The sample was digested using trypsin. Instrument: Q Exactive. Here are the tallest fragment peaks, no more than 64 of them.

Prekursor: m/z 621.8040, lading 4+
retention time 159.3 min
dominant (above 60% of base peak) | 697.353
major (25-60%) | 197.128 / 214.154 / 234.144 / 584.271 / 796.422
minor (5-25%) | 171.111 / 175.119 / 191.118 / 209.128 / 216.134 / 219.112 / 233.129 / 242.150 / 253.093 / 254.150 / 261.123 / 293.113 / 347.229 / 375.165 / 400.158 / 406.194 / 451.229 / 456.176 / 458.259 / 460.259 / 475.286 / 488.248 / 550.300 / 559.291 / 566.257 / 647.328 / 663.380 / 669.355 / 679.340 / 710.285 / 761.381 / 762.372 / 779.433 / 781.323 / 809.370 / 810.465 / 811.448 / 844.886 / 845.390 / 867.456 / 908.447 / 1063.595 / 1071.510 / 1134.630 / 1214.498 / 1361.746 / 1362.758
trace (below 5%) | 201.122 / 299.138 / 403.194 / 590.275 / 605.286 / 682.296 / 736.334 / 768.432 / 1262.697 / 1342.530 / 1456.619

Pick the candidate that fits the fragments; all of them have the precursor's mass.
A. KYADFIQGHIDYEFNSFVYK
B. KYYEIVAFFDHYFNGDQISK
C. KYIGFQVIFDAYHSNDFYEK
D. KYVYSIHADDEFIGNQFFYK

B, namely KYYEIVAFFDHYFNGDQISK. Counting the matched b and y ions gives 0 for A, 13 for B, 1 for C and 0 for D.

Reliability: 99%
Peak assignments: 171.111 = internal VA; 201.122 = internal IS; 214.154 = internal QI-CO; 216.134 = y(2)-H2O; 219.112 = b(3)-H2O++; 234.144 = y(2); 242.150 = internal QI; 253.093 = internal DH; 293.113 = internal YE; 347.229 = y(3); 400.158 = internal FDH; 406.194 = internal YEI; 456.176 = internal YYE; 458.259 = y(4)-NH3; 475.286 = y(4); 566.257 = b(4)-H2O; 584.271 = b(4); 647.328 = y(6); 669.355 = a(5); 679.340 = b(5)-H2O; 697.353 = b(5); 761.381 = y(7); 768.432 = a(6); 796.422 = b(6); 809.370 = y(13)++; 844.886 = y(14)++; 867.456 = b(7); 908.447 = y(8); 1071.510 = y(9)